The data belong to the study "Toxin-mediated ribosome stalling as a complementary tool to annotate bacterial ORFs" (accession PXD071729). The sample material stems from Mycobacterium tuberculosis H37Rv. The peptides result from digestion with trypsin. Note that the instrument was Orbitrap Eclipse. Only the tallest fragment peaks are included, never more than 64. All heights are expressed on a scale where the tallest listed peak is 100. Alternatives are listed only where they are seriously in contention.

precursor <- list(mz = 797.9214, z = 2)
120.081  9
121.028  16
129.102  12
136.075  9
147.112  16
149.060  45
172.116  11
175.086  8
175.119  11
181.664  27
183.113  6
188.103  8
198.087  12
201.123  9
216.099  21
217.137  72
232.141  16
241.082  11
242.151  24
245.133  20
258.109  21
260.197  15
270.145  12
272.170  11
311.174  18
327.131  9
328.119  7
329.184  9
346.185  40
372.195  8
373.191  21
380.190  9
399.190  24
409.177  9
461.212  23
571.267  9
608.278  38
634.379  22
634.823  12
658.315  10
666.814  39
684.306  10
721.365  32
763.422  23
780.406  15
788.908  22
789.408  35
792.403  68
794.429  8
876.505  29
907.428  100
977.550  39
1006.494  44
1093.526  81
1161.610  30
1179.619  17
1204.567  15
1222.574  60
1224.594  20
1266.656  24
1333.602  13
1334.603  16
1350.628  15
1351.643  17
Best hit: QSLSW(ox)TLESSSLLK (strong, 90%)
Modified residues: oxidation on W5
Elemental formula: C70H115N17O25
Monoisotopic mass: 1593.8250 Da
Mass error: +2.0 ppm
Intensity explained: 31%
Species: Mycobacterium tuberculosis
Precursor neutral mass: 1593.828 Da
Explained peaks:
y1-H2O	129.102
y1	147.112
a2	188.103
b2-H2O	198.087
b2	216.099
y2	260.197
b3-H2O	311.174
b3	329.184
b4-NH3	399.190
y6	634.379
y7	763.422
p-H2O++	788.908
p-NH3++	789.408
y8	876.505
y9	977.550
y10-H2O	1161.610
y10	1179.619
b11-H2O	1204.567
b11	1222.574
y11	1266.656